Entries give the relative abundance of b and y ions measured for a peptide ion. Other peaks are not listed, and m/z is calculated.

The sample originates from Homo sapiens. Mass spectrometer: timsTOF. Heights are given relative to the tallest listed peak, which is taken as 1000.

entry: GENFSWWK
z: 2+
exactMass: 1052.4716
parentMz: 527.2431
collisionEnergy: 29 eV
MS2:
301.114	345 <b(3)>
333.192	772 <y(2)>
448.183	800 <b(4)>
519.271	400 <y(3)>
535.215	503 <b(5)>
606.303	490 <y(4)>
721.294	359 <b(6)>
753.372	1000 <y(5)>
867.415	717 <y(6)>

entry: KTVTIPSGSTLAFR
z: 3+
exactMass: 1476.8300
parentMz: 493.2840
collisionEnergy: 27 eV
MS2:
322.187	731 <y(2)>
393.224	490 <y(3)>
468.251	683 <y(9)^2+>
543.350	1000 <b(5)>
607.356	558 <y(5)>
751.410	327 <y(7)>
784.456	519 <b(8)>
838.442	577 <y(8)>

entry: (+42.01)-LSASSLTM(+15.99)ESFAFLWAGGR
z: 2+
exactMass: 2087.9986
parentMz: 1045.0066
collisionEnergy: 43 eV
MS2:
289.162	780 <y(3)>
360.199	406 <y(4)>
401.203	681 <b(4)>
488.235	846 <b(5)>
546.278	890 <y(5)>
601.319	593 <b(6)>
659.362	461 <y(6)>
806.431	714 <y(7)>
849.402	736 <b(8)>
877.468	945 <y(8)>
978.445	615 <b(9)>
1024.536	1000 <y(9)>
1065.477	967 <b(10)>
1111.568	561 <y(10)>
1212.545	450 <b(11)>
1240.611	450 <y(11)>
1283.582	363 <b(12)>
1488.694	604 <y(13)>

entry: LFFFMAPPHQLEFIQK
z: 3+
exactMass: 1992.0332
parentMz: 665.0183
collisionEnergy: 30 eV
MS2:
261.160	711 <b(2)>
275.171	810 <y(2)>
408.228	512 <b(3)>
453.258	562 <y(7)^2+>
535.324	479 <y(4)>
555.297	380 <b(4)>
618.840	1000 <y(10)^2+>
654.359	851 <y(11)^2+>
719.879	827 <y(12)^2+>
757.374	207 <b(6)>
793.413	901 <y(13)^2+>
866.948	636 <y(14)^2+>
905.509	273 <y(7)>
940.482	785 <y(15)^2+>
1139.621	570 <y(9)>
1236.674	215 <y(10)>

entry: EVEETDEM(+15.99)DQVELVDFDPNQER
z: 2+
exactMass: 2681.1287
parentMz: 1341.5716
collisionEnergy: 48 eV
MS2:
643.316	925 <y(5)>
758.343	750 <y(6)>
905.411	1000 <y(7)>
1020.438	525 <y(8)>
1321.510	413 <b(11)>
1361.633	425 <y(11)>
1662.705	625 <b(14)>

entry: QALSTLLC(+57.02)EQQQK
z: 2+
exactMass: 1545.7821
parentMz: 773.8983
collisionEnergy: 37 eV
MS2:
200.103	224 <b(2)>
313.187	1000 <b(3)>
400.219	277 <b(4)>
403.230	405 <y(3)>
501.267	500 <b(5)>
531.289	402 <y(4)>
614.351	587 <b(6)>
660.331	330 <y(5)>
727.435	205 <b(7)>
820.362	860 <y(6)>
887.466	235 <b(8)>
933.446	413 <y(7)>
1016.508	167 <b(9)>
1046.530	390 <y(8)>
1144.567	182 <b(10)>
1147.578	239 <y(9)>
1234.610	428 <y(10)>
1272.625	193 <b(11)>
1347.694	220 <y(11)>
1400.684	136 <b(12)>
1418.731	538 <y(12)>

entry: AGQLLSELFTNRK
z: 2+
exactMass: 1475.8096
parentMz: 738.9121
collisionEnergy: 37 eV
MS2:
257.124	416 <b(3)>
370.208	894 <b(4)>
417.257	365 <y(3)>
483.293	1000 <b(5)>
518.305	294 <y(4)>
570.325	284 <b(6)>
665.373	543 <y(5)>
699.367	472 <b(7)>
778.457	350 <y(6)>
907.500	284 <y(7)>
959.520	300 <b(9)>
994.532	650 <y(8)>
1107.616	553 <y(9)>
1220.700	401 <y(10)>

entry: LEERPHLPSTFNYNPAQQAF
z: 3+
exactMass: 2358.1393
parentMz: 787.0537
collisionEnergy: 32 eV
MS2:
243.134	161 <b(2)>
365.182	215 <y(3)>
438.240	512 <b(7)^2+>
493.241	273 <y(4)>
528.278	215 <b(4)>
564.278	439 <y(5)>
580.807	620 <b(10)^2+>
661.330	610 <y(6)>
711.362	254 <b(12)^2+>
762.389	468 <b(6)>
775.373	463 <y(7)>
792.894	215 <b(13)^2+>
849.915	1000 <b(14)^2+>
875.473	273 <b(7)>
898.442	327 <b(15)^2+>
933.960	390 <b(16)^2+>
994.492	532 <y(17)^2+>
997.990	337 <b(17)^2+>
1052.480	385 <y(9)>
1059.014	429 <y(18)^2+>
1062.019	708 <b(18)^2+>
1097.537	400 <b(19)^2+>
1123.535	322 <y(19)^2+>
1160.606	244 <b(10)>

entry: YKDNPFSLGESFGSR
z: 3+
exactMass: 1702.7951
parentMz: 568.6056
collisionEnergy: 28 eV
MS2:
319.172	252 <y(3)>
383.182	280 <b(6)^2+>
426.698	252 <b(7)^2+>
426.714	291 <y(8)^2+>
466.241	219 <y(4)>
483.240	315 <b(8)^2+>
511.751	356 <b(9)^2+>
521.235	482 <b(4)>
553.273	367 <y(5)>
592.291	362 <y(11)^2+>
618.288	145 <b(5)>
619.788	131 <b(11)^2+>
682.315	118 <y(6)>
739.337	1000 <y(7)>
765.349	195 <b(14)^2+>
765.357	126 <b(6)>
852.389	271 <b(7)>
852.421	88 <y(8)>
939.453	321 <y(9)>
1022.494	304 <b(9)>
1086.521	167 <y(10)>
1151.537	107 <b(10)>

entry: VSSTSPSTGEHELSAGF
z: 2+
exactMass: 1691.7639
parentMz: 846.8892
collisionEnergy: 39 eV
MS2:
946.427	807 <y(9)>
1047.474	456 <y(10)>
1199.517	1000 <b(12)>
1231.559	790 <y(12)>
1318.591	579 <y(13)>

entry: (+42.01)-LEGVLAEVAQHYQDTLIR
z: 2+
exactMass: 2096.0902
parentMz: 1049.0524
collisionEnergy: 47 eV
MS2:
285.145	500 <b(2)>
342.166	419 <b(3)>
401.287	221 <y(3)>
441.234	674 <b(4)>
502.335	971 <y(4)>
554.318	384 <b(5)>
625.356	279 <b(6)>
745.420	436 <y(6)>
754.398	1000 <b(7)>
853.467	395 <b(8)>
908.484	337 <y(7)>
924.504	453 <b(9)>
1045.542	244 <y(8)>
1173.601	279 <y(9)>
1189.621	145 <b(11)>
1244.638	203 <y(10)>
1343.707	331 <y(11)>
1352.684	238 <b(12)>
1472.749	302 <y(12)>
1480.743	349 <b(13)>
1543.786	256 <y(13)>

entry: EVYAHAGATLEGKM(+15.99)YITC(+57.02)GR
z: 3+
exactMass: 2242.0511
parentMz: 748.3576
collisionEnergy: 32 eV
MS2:
364.672	449 <b(7)^2+>
600.278	357 <b(5)>
672.326	668 <y(11)^2+>
728.336	158 <b(7)>
758.368	449 <y(13)^2+>
822.398	1000 <y(15)^2+>
900.421	209 <b(9)>
1343.645	301 <y(11)>